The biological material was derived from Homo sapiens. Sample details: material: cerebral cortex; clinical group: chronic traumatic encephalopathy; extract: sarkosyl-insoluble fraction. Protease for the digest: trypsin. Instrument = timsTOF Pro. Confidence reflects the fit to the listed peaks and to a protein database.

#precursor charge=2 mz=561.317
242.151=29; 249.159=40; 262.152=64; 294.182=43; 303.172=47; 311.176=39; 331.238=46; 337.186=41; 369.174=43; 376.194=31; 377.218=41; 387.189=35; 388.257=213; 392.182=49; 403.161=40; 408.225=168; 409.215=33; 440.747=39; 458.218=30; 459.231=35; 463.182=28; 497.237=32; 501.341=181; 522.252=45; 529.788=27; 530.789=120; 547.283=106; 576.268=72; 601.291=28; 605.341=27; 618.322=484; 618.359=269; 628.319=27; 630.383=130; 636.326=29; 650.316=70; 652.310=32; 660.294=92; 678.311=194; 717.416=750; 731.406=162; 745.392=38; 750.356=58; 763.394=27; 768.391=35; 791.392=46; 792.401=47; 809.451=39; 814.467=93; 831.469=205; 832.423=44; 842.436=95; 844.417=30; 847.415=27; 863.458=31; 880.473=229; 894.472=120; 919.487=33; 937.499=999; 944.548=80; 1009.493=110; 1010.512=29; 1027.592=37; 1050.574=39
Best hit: ALGYSELGAIK
Match confidence: 99%
Chemical formula: C51H84N12O16; Calculated mass: 1120.6128 Da; Matched intensity: 44%; Termini: one end was not made by the enzyme
Fragment annotation:
y9: 937.499
y7: 717.416
y8: 880.473
y4: 388.257
y5: 501.341
y6: 630.383
b8 13C: 792.401
y3: 331.238
b8: 791.392
y8²⁺: 440.747
y10: 1050.574
internal SELG: 387.189
y9-H2O: 919.487
y8-NH3: 863.458
b9-H2O: 844.417
b3: 242.151